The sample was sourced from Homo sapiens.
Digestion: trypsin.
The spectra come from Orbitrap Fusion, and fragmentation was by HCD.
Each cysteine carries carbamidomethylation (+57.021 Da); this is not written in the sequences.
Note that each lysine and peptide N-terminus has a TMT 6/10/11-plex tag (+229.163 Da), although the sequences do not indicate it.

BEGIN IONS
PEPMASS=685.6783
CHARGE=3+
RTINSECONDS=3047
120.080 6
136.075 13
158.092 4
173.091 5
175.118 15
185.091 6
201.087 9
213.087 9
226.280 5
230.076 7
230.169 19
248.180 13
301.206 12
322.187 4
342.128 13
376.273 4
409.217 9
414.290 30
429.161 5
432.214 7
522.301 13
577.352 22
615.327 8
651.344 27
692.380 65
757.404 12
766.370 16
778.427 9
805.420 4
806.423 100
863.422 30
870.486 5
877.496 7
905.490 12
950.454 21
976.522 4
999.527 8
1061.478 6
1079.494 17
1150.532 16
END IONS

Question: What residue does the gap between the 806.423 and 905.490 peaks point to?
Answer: Gap of 99.067 observed, consistent with residue mass 99.068 for valine (V).

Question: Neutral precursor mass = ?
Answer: Using (m/z − 1.00728) × 3, the mass is 2054.013 Da.

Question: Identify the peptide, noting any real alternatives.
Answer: {"ALYDNVAESPDELSFR": 0.99}

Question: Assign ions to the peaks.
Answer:
  120.08 imm(F)
  136.08 imm(Y)
  158.09 y1-17
  173.09 internal AE-28
  175.12 y1
  185.09 internal SP
  201.09 internal AE
  213.09 internal PD
  230.08 internal DN
  230.17 cleaved tag
  301.21 b1
  322.19 y2
  342.13 internal PDE
  409.22 y3
  414.29 b2
  429.16 internal ESPD
  432.21 y7(2+)
  522.30 y4
  577.35 b3
  651.34 y5
  692.38 b4
  766.37 y6
  778.43 a5
  806.42 b5
  863.42 y7
  877.50 a6
  905.49 b6
  950.45 y8
  976.52 b7
  1061.48 y9-18
  1079.49 y9
  1150.53 y10